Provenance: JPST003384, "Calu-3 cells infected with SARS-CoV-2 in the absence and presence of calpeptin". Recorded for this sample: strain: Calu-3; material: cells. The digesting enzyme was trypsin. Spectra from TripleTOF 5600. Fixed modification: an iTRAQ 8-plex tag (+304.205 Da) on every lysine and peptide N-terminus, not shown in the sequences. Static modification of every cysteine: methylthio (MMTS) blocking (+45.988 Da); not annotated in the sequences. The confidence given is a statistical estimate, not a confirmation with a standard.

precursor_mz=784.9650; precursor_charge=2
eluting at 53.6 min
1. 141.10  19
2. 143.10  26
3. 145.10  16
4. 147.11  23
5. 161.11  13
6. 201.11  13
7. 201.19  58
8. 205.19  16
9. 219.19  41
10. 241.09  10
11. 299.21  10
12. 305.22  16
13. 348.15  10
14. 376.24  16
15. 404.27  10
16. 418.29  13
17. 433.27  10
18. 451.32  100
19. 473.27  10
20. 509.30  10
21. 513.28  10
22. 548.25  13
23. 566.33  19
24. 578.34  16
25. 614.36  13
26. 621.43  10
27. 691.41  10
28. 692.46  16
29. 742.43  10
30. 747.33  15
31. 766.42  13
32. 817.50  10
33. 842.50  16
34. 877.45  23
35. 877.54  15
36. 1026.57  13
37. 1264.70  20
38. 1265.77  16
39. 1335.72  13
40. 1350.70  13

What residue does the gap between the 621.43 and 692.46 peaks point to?
The gap comes to 71.03. The residue that fits is alanine (A), residue mass 71.04.

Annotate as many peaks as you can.
451.32 y1, 578.34 b3, 621.43 y3, 691.41 b4, 692.46 y4

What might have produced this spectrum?
AMAIADALGK [0.98]

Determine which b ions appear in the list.
b3 and b4.